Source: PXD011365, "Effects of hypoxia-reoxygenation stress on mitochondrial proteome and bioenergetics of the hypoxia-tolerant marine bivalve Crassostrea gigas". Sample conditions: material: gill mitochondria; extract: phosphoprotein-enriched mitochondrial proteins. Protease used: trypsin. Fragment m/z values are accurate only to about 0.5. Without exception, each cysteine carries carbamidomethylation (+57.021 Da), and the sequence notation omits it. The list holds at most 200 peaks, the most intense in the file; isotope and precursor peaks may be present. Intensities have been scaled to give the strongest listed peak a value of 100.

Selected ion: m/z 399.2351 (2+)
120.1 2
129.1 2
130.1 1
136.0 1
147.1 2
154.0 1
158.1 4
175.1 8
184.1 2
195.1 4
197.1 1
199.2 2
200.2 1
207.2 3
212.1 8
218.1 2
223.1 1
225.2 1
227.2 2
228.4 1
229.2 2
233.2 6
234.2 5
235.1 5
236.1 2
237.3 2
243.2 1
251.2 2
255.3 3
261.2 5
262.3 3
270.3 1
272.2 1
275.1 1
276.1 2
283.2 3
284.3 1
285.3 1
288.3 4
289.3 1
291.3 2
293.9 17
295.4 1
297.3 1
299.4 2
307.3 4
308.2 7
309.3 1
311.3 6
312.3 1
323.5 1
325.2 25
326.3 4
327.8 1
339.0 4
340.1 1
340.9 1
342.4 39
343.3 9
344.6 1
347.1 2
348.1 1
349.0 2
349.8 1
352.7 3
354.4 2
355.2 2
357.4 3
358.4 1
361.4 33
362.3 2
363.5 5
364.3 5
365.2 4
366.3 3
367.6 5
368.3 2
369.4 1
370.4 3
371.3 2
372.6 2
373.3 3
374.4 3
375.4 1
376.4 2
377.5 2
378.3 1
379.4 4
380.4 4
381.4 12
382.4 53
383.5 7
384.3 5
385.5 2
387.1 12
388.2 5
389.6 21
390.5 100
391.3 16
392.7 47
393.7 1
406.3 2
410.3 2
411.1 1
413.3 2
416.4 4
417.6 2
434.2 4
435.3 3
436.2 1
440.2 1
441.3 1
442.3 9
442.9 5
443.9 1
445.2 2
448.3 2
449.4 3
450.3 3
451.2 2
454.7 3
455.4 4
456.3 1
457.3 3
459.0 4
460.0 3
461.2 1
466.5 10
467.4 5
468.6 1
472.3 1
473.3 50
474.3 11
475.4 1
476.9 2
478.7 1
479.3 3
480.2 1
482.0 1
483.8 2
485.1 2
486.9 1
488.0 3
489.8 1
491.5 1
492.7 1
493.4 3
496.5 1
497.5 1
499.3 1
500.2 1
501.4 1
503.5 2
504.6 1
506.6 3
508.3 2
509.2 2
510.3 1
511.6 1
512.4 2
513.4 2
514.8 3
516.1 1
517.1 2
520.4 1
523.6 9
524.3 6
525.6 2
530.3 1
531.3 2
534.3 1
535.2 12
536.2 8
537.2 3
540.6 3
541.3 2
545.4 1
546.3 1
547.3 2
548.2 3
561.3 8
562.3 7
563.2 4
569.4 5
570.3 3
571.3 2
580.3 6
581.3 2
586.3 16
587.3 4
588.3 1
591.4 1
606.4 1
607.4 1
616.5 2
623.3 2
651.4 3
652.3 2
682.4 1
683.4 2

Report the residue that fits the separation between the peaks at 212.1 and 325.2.
Gap 113.1: leucine or isoleucine (L/I), residue mass 113.1.

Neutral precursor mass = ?
796.456 Da, the result of (m/z minus 1.00728) times 2.

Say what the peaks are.
y1 (175.1), b2-NH3 (195.1), b2 (212.1), y2 (288.3), y5++ (293.9), b3-NH3 (308.2), b3 (325.2), y6++ (342.4), b4 (382.4), b4 iso1 (383.5), parent-H2O++ (390.5), y3 (416.4), y4 (473.3), y4 iso1 (474.3), y5 (586.3), y5 iso1 (587.3), y6 (683.4)

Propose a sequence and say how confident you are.
  NPIGQIR: confident, 99%

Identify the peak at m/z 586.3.
The peak at m/z 586.3 comes from y5, that is, the last 5 residues (IGQIR), charge 1+.

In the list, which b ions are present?
b2, b3 and b4.

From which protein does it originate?
Testis-expressed sequence 2 protein (CGI_10025607, K1RZX4), residues 514 to 520 (not unique: other genes encoding it, 1).